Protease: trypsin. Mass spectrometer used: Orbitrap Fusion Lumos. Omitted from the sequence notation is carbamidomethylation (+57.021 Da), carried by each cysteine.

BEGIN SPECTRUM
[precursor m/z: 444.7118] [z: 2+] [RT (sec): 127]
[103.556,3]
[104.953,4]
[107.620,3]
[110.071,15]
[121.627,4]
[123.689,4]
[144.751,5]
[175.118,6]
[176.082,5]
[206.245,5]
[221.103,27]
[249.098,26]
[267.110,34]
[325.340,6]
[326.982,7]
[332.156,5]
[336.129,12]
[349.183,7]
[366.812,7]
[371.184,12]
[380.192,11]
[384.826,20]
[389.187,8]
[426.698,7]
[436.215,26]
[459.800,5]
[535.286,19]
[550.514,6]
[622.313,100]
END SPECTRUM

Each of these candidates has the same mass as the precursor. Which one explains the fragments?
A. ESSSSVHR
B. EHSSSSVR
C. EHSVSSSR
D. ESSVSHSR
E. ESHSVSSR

Best fit: C

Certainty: 99%
Assignments: 110.071 = imm. H, 175.118 = y1+, 249.098 = b2-H2O+, 267.110 = b2+, 332.156 = y3-NH3+, 336.129 = b3-H2O+, 349.183 = y3+, 371.184 = y7-H2O++, 380.192 = y7++, 436.215 = y4+, 535.286 = y5+, 622.313 = y6+